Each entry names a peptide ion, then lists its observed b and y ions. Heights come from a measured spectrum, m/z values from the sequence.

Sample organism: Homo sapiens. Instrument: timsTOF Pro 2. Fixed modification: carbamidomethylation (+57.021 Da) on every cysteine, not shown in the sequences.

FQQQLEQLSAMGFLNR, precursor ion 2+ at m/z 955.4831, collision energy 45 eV
BEGIN PEAKS
276.134 <47> (b2+)
289.162 <21> (y2+)
402.246 <41> (y3+)
404.193 <28> (b3+)
532.251 <28> (b4+)
549.314 <23> (y4+)
606.336 <57> (y5+)
645.336 <26> (b5+)
737.376 <9> (y6+)
774.378 <15> (b6+)
808.413 <56> (y7+)
895.445 <100> (y8+)
902.437 <32> (b7+)
1008.530 <19> (y9+)
1015.521 <14> (b8+)
1102.553 <14> (b9+)
1136.588 <22> (y10+)
1173.590 <22> (b10+)
1265.631 <13> (y11+)
1304.630 <14> (b11+)
1378.715 <27> (y12+)
1506.773 <15> (y13+)
END PEAKS

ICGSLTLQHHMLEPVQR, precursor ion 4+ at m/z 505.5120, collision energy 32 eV
BEGIN PEAKS
274.122 <30> (b2+)
303.178 <29> (y2+)
402.246 <38> (y3+)
418.175 <39> (b4+)
499.299 <100> (y4+)
505.266 <53> (y8++)
573.795 <26> (y9++)
574.287 <62> (b10++)
628.341 <28> (y5+)
632.307 <26> (b6+)
637.825 <59> (y10++)
694.367 <49> (y11++)
741.425 <72> (y6+)
744.891 <42> (y12++)
801.433 <24> (y13++)
872.466 <27> (y7+)
873.450 <25> (b8+)
873.459 <48> (y15++)
1009.525 <35> (y8+)
1010.509 <38> (b9+)
1146.584 <37> (y9+)
END PEAKS

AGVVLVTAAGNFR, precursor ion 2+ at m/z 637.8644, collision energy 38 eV
BEGIN PEAKS
228.134 <24> (b3+)
327.203 <20> (b4+)
440.287 <12> (b5+)
493.252 <18> (y4+)
539.355 <11> (b6+)
564.289 <13> (y5+)
635.326 <37> (y6+)
640.403 <13> (b7+)
711.440 <9> (b8+)
736.374 <42> (y7+)
835.442 <100> (y8+)
948.526 <24> (y9+)
1047.595 <2> (y10+)
1146.663 <10> (y11+)
END PEAKS

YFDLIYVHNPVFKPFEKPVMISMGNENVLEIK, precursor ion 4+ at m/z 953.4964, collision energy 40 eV
BEGIN PEAKS
311.139 <52> (b2+)
389.239 <98> (y3+)
426.166 <96> (b3+)
539.250 <15> (b4+)
573.795 <65> (y10++)
681.348 <58> (b11++)
715.435 <16> (y6+)
815.397 <51> (b6+)
844.477 <20> (y7+)
958.520 <49> (y8+)
1005.512 <7> (b16++)
1015.542 <28> (y9+)
1039.537 <100> (y18++)
1088.063 <89> (y19++)
1146.582 <58> (y10+)
1152.110 <91> (y20++)
1233.614 <52> (y11+)
1289.682 <91> (b21++)
1508.757 <46> (b12+)
END PEAKS

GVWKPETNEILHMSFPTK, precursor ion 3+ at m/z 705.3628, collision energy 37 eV
BEGIN PEAKS
290.160 <2> (y5++)
343.176 <20> (b3+)
345.213 <20> (y3+)
399.711 <34> (b7++)
424.210 <29> (y7++)
471.271 <2> (b4+)
480.752 <41> (y8++)
492.282 <11> (y4+)
521.254 <14> (b9++)
537.294 <17> (y9++)
568.324 <15> (b5+)
577.796 <18> (b10++)
579.314 <9> (y5+)
634.338 <21> (b11++)
697.367 <13> (b6+)
702.867 <12> (b12++)
709.361 <25> (y12++)
710.354 <21> (y6+)
768.387 <24> (b13++)
773.882 <32> (y13++)
798.414 <20> (b7+)
811.903 <24> (b14++)
822.409 <100> (y14++)
847.413 <54> (y7+)
885.438 <23> (b15++)
886.456 <20> (y15++)
912.457 <15> (b8+)
960.497 <16> (y8+)
979.496 <22> (y16++)
984.488 <12> (b17++)
1041.500 <9> (b9+)
1073.581 <18> (y9+)
1154.584 <21> (b10+)
1202.624 <12> (y10+)
1267.668 <14> (b11+)
END PEAKS

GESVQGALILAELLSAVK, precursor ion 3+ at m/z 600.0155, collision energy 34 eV
BEGIN PEAKS
317.218 <9> (y3+)
404.250 <68> (y4+)
501.230 <67> (b5+)
517.334 <58> (y5+)
630.419 <60> (y6+)
742.373 <100> (b8+)
759.461 <54> (y7+)
830.498 <79> (y8+)
855.457 <29> (b9+)
943.582 <39> (y9+)
968.541 <80> (b10+)
1056.666 <35> (y10+)
END PEAKS

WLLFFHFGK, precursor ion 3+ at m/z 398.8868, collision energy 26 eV
BEGIN PEAKS
300.171 <39> (b2+)
351.203 <47> (y3+)
488.262 <39> (y4+)
635.330 <25> (y5+)
782.398 <100> (y6+)
895.482 <13> (y7+)
END PEAKS

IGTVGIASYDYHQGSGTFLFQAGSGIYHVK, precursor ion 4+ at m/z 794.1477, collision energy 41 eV
BEGIN PEAKS
272.160 <65> (b3+)
428.250 <70> (b5+)
530.283 <100> (y10++)
541.334 <57> (b6+)
546.303 <82> (y4+)
612.372 <57> (b7+)
660.359 <83> (y12++)
703.341 <55> (b13++)
716.409 <67> (y6+)
733.893 <54> (y13++)
775.368 <36> (b15++)
803.441 <79> (y7+)
854.402 <64> (b17++)
860.462 <44> (y8+)
862.467 <69> (b9+)
927.936 <57> (b18++)
931.500 <57> (y9+)
977.494 <36> (b10+)
984.479 <69> (b19++)
1059.558 <40> (y10+)
1206.627 <40> (y11+)
1229.587 <54> (b24++)
1405.675 <36> (b13+)
1462.696 <20> (b14+)
END PEAKS

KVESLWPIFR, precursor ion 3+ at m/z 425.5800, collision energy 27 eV
BEGIN PEAKS
322.187 <19> (y2+)
416.247 <21> (y6++)
435.271 <22> (y3+)
444.245 <25> (b4+)
532.324 <100> (y4+)
557.329 <31> (b5+)
718.404 <14> (y5+)
743.409 <11> (b6+)
END PEAKS